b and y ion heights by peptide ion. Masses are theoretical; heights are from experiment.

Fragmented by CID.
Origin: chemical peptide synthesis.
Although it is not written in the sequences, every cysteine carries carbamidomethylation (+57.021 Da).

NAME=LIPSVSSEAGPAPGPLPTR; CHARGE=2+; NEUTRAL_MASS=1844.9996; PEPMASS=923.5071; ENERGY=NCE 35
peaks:
1671.895/1% [b18]
1619.839/1% [y17]
1570.848/1% [b17]
1522.786/1% [y16]
1473.795/1% [b16]
1435.754/1% [y15]
1360.711/1% [b15]
1336.686/3% [y14]
1263.658/1% [b14]
1249.654/1% [y13]
1206.636/1% [b13]
1162.621/1% [y12]
1109.584/3% [b12]
1038.547/1% [b11]
1033.579/2% [y11]
962.542/3% [y10]
941.494/1% [b10]
905.520/3% [y9]
884.472/2% [b9]
866.965/1% [y18(2+)]
813.435/1% [b8]
810.423/100% [y17(2+)]
808.468/1% [y8]
737.430/5% [y7]
718.381/1% [y15(2+)]
684.393/1% [b7]
668.846/1% [y14(2+)]
640.378/1% [y6]
625.330/1% [y13(2+)]
597.361/1% [b6]
583.356/1% [y5]
517.293/1% [y11(2+)]
510.329/1% [b5]
486.303/1% [y4]
453.264/1% [y9(2+)]
411.260/1% [b4]
373.219/1% [y3]
324.228/1% [b3]
276.167/1% [y2]
$$$$

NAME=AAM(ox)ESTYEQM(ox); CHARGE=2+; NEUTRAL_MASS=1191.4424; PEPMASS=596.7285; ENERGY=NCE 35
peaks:
1050.375/1% [y8]
1027.404/53% [b9]
903.340/21% [y7]
899.345/71% [b8]
774.297/40% [y6]
770.303/76% [b7]
687.265/66% [y5]
607.239/31% [b6]
586.218/100% [y4]
506.192/47% [b5]
423.154/48% [y3]
419.159/30% [b4]
294.112/36% [y2]
290.117/9% [b3]
166.053/1% [y1]
$$$$

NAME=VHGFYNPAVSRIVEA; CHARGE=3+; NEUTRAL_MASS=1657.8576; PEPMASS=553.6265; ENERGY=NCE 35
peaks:
941.541/1% [y9]
886.421/2% [b8]
844.489/1% [y8]
815.383/1% [b7]
785.412/40% [b14(2+)]
780.402/1% [y14(2+)]
773.452/11% [y7]
720.891/100% [b13(2+)]
718.331/6% [b6]
711.872/5% [y13(2+)]
683.362/1% [y12(2+)]
674.383/6% [y6]
671.357/24% [b12(2+)]
614.815/8% [b11(2+)]
609.828/1% [y11(2+)]
604.288/1% [b5]
587.351/3% [y5]
528.296/6% [y10(2+)]
493.248/7% [b9(2+)]
471.274/6% [y9(2+)]
443.714/16% [b8(2+)]
441.224/6% [b4]
431.250/2% [y4]
408.195/9% [b7(2+)]
387.229/1% [y7(2+)]
359.669/1% [b6(2+)]
318.166/3% [y3]
294.179/1% [y5(2+)]
294.156/1% [b3]
237.135/1% [b2]
221.116/1% [b4(2+)]
219.098/5% [y2]
$$$$

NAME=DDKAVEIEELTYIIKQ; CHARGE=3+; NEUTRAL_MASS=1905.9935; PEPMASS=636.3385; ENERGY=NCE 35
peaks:
1632.837/3% [b14]
1548.852/1% [y13]
1519.753/2% [b13]
1406.669/1% [b12]
1249.704/1% [y10]
1243.605/1% [b11]
1142.558/1% [b10]
1136.620/1% [y9]
1029.474/3% [b9]
1007.577/1% [y8]
900.431/2% [b8]
896.491/1% [y15(2+)]
880.969/100% [b15(2+)]
878.535/1% [y7]
816.922/27% [b14(2+)]
774.930/1% [y13(2+)]
771.388/5% [b7]
765.451/2% [y6]
760.380/11% [b13(2+)]
739.411/1% [y12(2+)]
703.838/3% [b12(2+)]
689.877/1% [y11(2+)]
664.403/2% [y5]
658.304/4% [b6]
625.356/7% [y10(2+)]
622.306/11% [b11(2+)]
571.782/7% [b10(2+)]
529.262/2% [b5]
515.240/3% [b9(2+)]
504.292/1% [y8(2+)]
501.340/3% [y4]
450.719/2% [b8(2+)]
430.193/1% [b4]
388.255/2% [y3]
386.198/1% [b7(2+)]
383.229/1% [y6(2+)]
359.156/1% [b3]
332.705/1% [y5(2+)]
275.171/4% [y2]
265.134/1% [b5(2+)]
251.173/1% [y4(2+)]
231.061/1% [b2]
$$$$

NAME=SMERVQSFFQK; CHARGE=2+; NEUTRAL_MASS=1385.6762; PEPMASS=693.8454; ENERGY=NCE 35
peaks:
1299.651/1% [y10]
1240.578/78% [b10]
1168.611/4% [y9]
1112.519/100% [b9]
1039.568/2% [y8]
965.451/87% [b8]
883.467/11% [y7]
818.383/25% [b7]
784.399/11% [y6]
731.350/56% [b6]
656.340/36% [y5]
650.329/5% [y10(2+)]
620.793/5% [b10(2+)]
603.292/15% [b5]
584.809/9% [y9(2+)]
569.308/15% [y4]
556.763/5% [b9(2+)]
520.288/27% [y8(2+)]
504.223/16% [b4]
483.229/4% [b8(2+)]
442.237/1% [y7(2+)]
422.240/26% [y3]
409.695/1% [b7(2+)]
348.122/2% [b3]
302.150/1% [b5(2+)]
275.171/9% [y2]
219.080/1% [b2]
$$$$

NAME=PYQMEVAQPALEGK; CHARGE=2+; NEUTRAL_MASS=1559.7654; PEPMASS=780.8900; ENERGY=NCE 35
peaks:
1463.720/1% [y13]
1414.667/2% [b13]
1357.646/12% [b12]
1300.657/13% [y12]
1228.603/16% [b11]
1172.598/31% [y11]
1115.519/4% [b10]
1044.482/1% [b9]
1041.557/28% [y10]
947.429/56% [b8]
912.515/35% [y9]
819.371/31% [b7]
813.446/63% [y8]
748.333/43% [b6]
742.409/29% [y7]
732.364/3% [y13(2+)]
650.832/14% [y12(2+)]
649.265/27% [b5]
614.351/100% [y6]
521.282/4% [y10(2+)]
520.222/10% [b4]
517.298/1% [y5]
446.261/3% [y4]
407.227/1% [y8(2+)]
389.182/25% [b3]
333.177/5% [y3]
261.123/5% [b2]
$$$$

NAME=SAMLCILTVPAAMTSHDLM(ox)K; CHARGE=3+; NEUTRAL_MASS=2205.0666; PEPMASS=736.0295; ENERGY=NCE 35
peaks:
1684.822/1% [b16]
1417.681/1% [y13]
1359.683/1% [b13]
1316.634/1% [y12]
1228.643/1% [b12]
1217.565/2% [y11]
1157.606/1% [b11]
1120.513/1% [y10]
1086.569/1% [b10]
1049.475/1% [y9]
1030.488/1% [b19(2+)]
1024.506/16% [y18(2+)]
989.516/2% [b9]
978.438/1% [y8]
958.986/46% [y17(2+)]
956.970/1% [b18(2+)]
902.444/100% [y16(2+)]
900.428/2% [b17(2+)]
890.447/3% [b8]
847.398/2% [y7]
842.915/1% [b16(2+)]
822.428/38% [y15(2+)]
789.400/5% [b7]
765.886/47% [y14(2+)]
746.350/1% [y6]
709.344/38% [y13(2+)]
676.316/8% [b6]
659.318/18% [y5]
658.820/18% [y12(2+)]
609.286/9% [y11(2+)]
563.232/5% [b5]
560.760/1% [y10(2+)]
525.241/1% [y9(2+)]
522.259/1% [y4]
424.203/1% [y7(2+)]
407.232/1% [y3]
403.201/5% [b4]
330.163/1% [y5(2+)]
294.148/1% [y2]
290.117/5% [b3]
$$$$

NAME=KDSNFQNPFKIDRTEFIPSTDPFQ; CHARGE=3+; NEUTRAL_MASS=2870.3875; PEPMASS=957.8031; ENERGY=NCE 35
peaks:
1967.961/1% [b16]
1665.812/1% [y14]
1552.728/1% [y13]
1437.701/2% [y12]
1434.701/1% [b12]
1372.154/6% [y23(2+)]
1363.167/16% [b23(2+)]
1319.674/1% [b11]
1314.640/4% [y22(2+)]
1289.632/3% [b22(2+)]
1281.600/1% [y11]
1271.124/1% [y21(2+)]
1241.106/93% [b21(2+)]
1206.590/1% [b10]
1183.592/8% [b20(2+)]
1180.552/1% [y10]
1140.568/1% [y19(2+)]
1133.069/3% [b19(2+)]
1089.553/7% [b18(2+)]
1078.495/2% [b9]
1076.539/1% [y18(2+)]
1051.510/2% [y9]
1041.026/100% [b17(2+)]
1019.518/2% [y17(2+)]
984.484/6% [b16(2+)]
970.991/1% [y16(2+)]
931.427/6% [b8]
910.950/8% [b15(2+)]
904.441/4% [y8]
846.429/2% [b14(2+)]
834.374/3% [b7]
833.410/2% [y14(2+)]
795.905/2% [b13(2+)]
791.357/30% [y7]
720.331/1% [b6]
719.354/1% [y12(2+)]
717.854/5% [b12(2+)]
694.304/2% [y6]
660.341/2% [b11(2+)]
607.272/1% [y5]
603.799/1% [b10(2+)]
592.273/1% [b5]
506.225/1% [y4]
466.217/1% [b8(2+)]
445.204/1% [b4]
391.198/8% [y3]
331.161/1% [b3]
294.145/1% [y2]
$$$$

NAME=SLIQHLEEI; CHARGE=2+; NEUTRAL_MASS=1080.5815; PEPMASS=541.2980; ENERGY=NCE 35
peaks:
994.557/1% [y8]
950.494/62% [b8]
881.473/24% [y7]
821.452/100% [b7]
768.389/11% [y6]
692.409/13% [b6]
640.330/7% [y5]
579.325/5% [b5]
503.271/3% [y4]
497.782/3% [y8(2+)]
475.751/91% [b8(2+)]
442.266/6% [b4]
441.240/14% [y7(2+)]
411.229/4% [b7(2+)]
390.187/4% [y3]
346.708/1% [b6(2+)]
314.207/5% [b3]
290.166/1% [b5(2+)]
261.145/19% [y2]
201.123/9% [b2]
$$$$

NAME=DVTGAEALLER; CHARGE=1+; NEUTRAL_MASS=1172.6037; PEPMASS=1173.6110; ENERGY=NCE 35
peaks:
1058.584/100% [y10]
999.499/1% [b10]
959.516/5% [y9]
870.457/2% [b9]
858.468/4% [y8]
801.446/3% [y7]
757.373/5% [b8]
730.409/1% [y6]
644.289/5% [b7]
601.367/26% [y5]
573.251/1% [b6]
530.330/2% [y4]
444.209/1% [b5]
417.246/1% [y3]
373.172/1% [b4]
$$$$

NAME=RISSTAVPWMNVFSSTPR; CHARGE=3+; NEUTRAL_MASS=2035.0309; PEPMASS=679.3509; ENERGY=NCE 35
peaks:
1342.694/1% [b12]
1321.636/5% [y11]
1243.625/1% [b11]
1224.583/1% [y10]
1129.582/5% [b10]
1038.504/2% [y9]
998.542/6% [b9]
940.472/1% [y17(2+)]
931.467/11% [b17(2+)]
907.463/10% [y8]
883.930/10% [y16(2+)]
882.941/29% [b16(2+)]
840.414/8% [y15(2+)]
832.417/20% [b15(2+)]
812.462/7% [b8]
796.898/4% [y14(2+)]
793.420/8% [y7]
788.901/20% [b14(2+)]
746.374/8% [y13(2+)]
745.385/18% [b13(2+)]
715.410/55% [b7]
710.856/8% [y12(2+)]
694.352/42% [y6]
671.850/41% [b12(2+)]
661.322/100% [y11(2+)]
622.316/34% [b11(2+)]
616.341/21% [b6]
612.795/7% [y10(2+)]
565.295/18% [b10(2+)]
547.283/20% [y5]
545.304/4% [b5]
519.755/7% [y9(2+)]
499.775/5% [b9(2+)]
460.251/10% [y4]
454.235/6% [y8(2+)]
444.257/3% [b4]
406.735/2% [b8(2+)]
397.214/3% [y7(2+)]
373.219/17% [y3]
358.208/7% [b7(2+)]
357.224/16% [b3]
274.145/2% [y5(2+)]
273.156/1% [b5(2+)]
272.172/16% [y2]
270.192/1% [b2]
$$$$

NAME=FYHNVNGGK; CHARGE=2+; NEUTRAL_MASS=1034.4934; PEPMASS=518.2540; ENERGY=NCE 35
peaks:
889.395/23% [b8]
888.432/100% [y8]
832.374/4% [b7]
775.352/30% [b6]
725.369/14% [y7]
661.309/6% [b5]
588.310/14% [y6]
562.241/3% [b4]
474.267/17% [y5]
448.198/8% [b3]
445.201/24% [b8(2+)]
444.720/73% [y8(2+)]
388.180/11% [b6(2+)]
375.199/6% [y4]
363.188/60% [y7(2+)]
331.158/9% [b5(2+)]
311.139/3% [b2]
261.156/35% [y3]
204.134/11% [y2]
147.113/3% [y1]
$$$$

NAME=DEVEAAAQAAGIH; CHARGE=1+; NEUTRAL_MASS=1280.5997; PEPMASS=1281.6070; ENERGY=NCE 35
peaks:
1166.580/39% [y12]
1126.537/72% [b12]
1037.537/32% [y11]
1013.453/92% [b11]
956.432/45% [b10]
938.469/28% [y10]
885.395/100% [b9]
814.358/29% [b8]
809.426/28% [y9]
738.389/15% [y8]
686.299/32% [b7]
667.352/25% [y7]
615.262/16% [b6]
596.315/13% [y6]
544.225/4% [b5]
473.188/1% [b4]
468.257/21% [y5]
397.219/8% [y4]
$$$$